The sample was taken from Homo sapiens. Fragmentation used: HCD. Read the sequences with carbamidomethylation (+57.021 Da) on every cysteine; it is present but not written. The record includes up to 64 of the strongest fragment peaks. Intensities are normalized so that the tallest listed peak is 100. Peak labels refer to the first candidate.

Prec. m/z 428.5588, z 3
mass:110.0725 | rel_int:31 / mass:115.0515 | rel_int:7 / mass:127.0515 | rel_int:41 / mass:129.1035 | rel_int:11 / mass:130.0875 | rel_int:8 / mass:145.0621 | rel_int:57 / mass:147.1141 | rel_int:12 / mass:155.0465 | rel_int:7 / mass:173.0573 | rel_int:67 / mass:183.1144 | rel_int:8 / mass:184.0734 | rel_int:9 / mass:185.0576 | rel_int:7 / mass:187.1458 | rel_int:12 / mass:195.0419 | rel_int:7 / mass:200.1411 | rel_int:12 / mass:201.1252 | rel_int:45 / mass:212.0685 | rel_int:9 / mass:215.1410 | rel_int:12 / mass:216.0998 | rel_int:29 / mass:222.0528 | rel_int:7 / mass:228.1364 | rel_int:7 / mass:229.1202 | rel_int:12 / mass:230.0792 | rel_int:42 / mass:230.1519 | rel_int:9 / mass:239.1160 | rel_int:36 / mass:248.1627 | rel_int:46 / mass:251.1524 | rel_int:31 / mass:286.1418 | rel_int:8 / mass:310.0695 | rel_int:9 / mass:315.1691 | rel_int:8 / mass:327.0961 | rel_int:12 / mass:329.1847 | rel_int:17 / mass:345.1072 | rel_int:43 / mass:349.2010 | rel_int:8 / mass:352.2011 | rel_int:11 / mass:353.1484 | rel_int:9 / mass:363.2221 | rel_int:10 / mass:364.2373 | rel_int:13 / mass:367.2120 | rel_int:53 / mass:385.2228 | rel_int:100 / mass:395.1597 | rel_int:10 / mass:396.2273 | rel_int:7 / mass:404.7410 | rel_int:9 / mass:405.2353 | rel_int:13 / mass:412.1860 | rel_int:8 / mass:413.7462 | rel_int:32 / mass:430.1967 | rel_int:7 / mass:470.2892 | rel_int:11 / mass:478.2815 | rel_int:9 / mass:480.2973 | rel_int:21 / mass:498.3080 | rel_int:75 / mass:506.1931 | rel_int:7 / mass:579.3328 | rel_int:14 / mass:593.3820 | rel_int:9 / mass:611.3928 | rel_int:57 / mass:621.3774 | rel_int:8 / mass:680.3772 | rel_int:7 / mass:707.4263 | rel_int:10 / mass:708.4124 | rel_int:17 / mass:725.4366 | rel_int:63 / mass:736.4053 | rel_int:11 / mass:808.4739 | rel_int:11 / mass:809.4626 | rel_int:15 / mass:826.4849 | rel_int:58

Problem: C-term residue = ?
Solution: Lysine, symbol K.

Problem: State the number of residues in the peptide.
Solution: 12 residues.

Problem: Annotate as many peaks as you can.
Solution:
y1+ +K	147.1141
y2+ +T	248.1627
y3+ +H	385.2228
y4+ +I	498.3080
y5+ +L	611.3928
y6+ +N	725.4366
y6++	363.2221
y7+ +T	826.4849
y7++	413.7462
y8++ +L	470.2892
b2+ +DG	173.0573
b3+ +G	230.0792
b4+ +D	345.1072
y1-H2O+	129.1035
y1-NH3+	130.0875
y2-H2O+	230.1519
y3-H2O+	367.2120
y4-H2O+	480.2973
y5-H2O+	593.3820
y6-H2O+	707.4263
y6-NH3+	708.4124
y7-H2O+	808.4739
y7-NH3+	809.4626
y7-H2O++	404.7410
y7-NH3++	405.2353
b2-H2O+	155.0465
b3-H2O+	212.0685
b4-H2O+	327.0961
a2+	145.0621
GG internal	115.0515
LT-CO internal	187.1458
NL-CO internal	200.1411
DL-CO internal	201.1252
LT internal	215.1410
TN internal	216.0998
NL internal	228.1364
DL internal	229.1202
HT internal	239.1160
IH internal	251.1524
GDL internal	286.1418
LTN internal	329.1847
IHT internal	352.2011
LIH internal	364.2373
NLIH internal	478.2815
imm. H	110.0725

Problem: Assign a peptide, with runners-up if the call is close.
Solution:
1. DGGDLTNLIHTK: 99%

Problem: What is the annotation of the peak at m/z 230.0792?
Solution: The ion b3+ gives the peak at m/z 230.0792; it corresponds to the first 3 residues (DGG), charge 1+.

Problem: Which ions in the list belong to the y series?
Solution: y1, y2, y3, y4, y5, y6, y7 and y8.

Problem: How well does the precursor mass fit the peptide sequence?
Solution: Referenced to the computed m/z of 428.5579, the error is +2.2 ppm.

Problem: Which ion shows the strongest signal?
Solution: The peak at m/z 385.2228 is the ion y3+, which here means the last 3 residues (HTK), charge 1+.